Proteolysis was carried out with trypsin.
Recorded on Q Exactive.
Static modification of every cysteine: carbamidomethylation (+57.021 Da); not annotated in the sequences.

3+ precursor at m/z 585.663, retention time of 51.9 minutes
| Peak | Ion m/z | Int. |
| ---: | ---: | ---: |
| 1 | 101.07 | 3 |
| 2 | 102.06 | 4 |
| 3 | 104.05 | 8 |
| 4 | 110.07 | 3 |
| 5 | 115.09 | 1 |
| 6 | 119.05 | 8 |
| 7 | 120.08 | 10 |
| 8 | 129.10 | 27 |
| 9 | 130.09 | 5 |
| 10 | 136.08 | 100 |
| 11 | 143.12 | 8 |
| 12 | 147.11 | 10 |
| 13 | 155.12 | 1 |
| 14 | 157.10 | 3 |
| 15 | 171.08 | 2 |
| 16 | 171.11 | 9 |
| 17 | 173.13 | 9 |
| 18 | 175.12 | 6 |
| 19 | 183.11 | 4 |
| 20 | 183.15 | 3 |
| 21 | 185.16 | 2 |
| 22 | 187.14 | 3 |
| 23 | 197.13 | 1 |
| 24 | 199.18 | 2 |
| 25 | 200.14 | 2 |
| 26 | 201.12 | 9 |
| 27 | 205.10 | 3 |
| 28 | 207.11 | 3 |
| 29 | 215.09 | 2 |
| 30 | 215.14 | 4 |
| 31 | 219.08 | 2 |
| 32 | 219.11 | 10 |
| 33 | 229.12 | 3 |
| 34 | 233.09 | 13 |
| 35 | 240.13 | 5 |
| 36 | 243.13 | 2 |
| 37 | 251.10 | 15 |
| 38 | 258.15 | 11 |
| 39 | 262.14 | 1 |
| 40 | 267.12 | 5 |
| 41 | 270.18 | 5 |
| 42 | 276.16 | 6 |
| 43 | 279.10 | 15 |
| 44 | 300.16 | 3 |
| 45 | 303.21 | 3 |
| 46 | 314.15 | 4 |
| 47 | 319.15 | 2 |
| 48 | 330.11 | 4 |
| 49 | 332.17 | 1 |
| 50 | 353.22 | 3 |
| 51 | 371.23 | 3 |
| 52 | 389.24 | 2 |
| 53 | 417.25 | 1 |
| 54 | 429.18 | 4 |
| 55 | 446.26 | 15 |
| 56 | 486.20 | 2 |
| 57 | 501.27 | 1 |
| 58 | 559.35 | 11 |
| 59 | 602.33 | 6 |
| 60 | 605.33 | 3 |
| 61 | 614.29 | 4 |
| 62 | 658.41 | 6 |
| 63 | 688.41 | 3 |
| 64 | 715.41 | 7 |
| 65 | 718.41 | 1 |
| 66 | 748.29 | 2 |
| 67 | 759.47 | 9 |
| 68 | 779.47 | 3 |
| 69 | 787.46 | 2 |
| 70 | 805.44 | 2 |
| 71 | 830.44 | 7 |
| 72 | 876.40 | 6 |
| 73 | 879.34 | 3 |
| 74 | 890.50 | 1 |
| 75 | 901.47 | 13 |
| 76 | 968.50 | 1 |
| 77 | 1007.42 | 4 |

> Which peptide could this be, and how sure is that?
#1 KLLEGFVYSLSQKDK - 98%

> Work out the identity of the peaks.
ion	m/z
y1+	147.11
y2+	262.14
y5+	605.33
y6+	718.41
y7+	805.44
y8+	968.50
b6+	688.41
b7+	787.46
y1-H2O+	129.10
y1-NH3+	130.09
y4-NH3+	501.27
int LEG	300.16
imm. Q	101.07
imm. E	102.06
imm. F	120.08
imm. Y	136.08
Looks chimeric with: YDMTVIGIEK [z=2] - y2+ 276.16, b2+ 279.10, y3+ 389.24, y4+ 446.26, y5+ 559.35, y6+ 658.41, y7+ 759.47, y8+ 890.50